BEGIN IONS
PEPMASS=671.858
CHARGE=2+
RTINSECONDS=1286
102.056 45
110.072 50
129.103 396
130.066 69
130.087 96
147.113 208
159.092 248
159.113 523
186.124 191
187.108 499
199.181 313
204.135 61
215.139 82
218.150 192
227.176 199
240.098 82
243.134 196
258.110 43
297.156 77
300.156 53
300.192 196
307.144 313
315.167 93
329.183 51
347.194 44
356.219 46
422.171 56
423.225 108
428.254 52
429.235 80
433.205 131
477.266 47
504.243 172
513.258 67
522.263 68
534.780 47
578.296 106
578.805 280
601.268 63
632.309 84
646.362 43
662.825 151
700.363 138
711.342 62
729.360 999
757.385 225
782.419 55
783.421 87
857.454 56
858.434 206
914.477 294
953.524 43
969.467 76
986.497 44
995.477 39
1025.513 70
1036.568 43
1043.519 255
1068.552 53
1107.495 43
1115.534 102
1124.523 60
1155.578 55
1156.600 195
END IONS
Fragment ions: 729.360 is y6, 159.113 is a2, 187.108 is b2, 129.103 is y1-H2O, 307.144 is y2, 914.477 is y8, 578.805 is y10(2+), 1043.519 is y9, 147.113 is y1, 243.134 is internal IE, 300.192 is b3, 1156.600 is y10, 186.124 is internal GK, 423.225 is internal PPLD, 130.087 is y1-NH3, 315.167 is internal EGK, 632.309 is y5, 215.139 is internal IE-CO, 429.235 is b4, 297.156 is internal EGK-H2O, 1025.513 is y9-H2O, 522.263 is y9(2+), 513.258 is y9-H2O(2+), 422.171 is y3, 857.454 is y7, 300.156 is internal IEG, 428.254 is internal IEGK, 102.056 is Imm-E, 1036.568 is b10
What it could be:
#1 SVIEGKPPLDC[+57.0215]K | 0.99
Modified residues: carbamidomethylation on C11; Formula: C58H99N15O19S; Calculated monoisotopic mass: 1341.6962 Da; Bonds covered: 9 of 11; Protein match: Protein FdhE homolog (fdhE, Q7MY03); Residues: 86-97; Species: Photorhabdus laumondii

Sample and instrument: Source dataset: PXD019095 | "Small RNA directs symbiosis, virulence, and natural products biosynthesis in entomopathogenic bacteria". The sample derives from Photorhabdus laumondii. Protease used: trypsin. Data acquired on Q Exactive.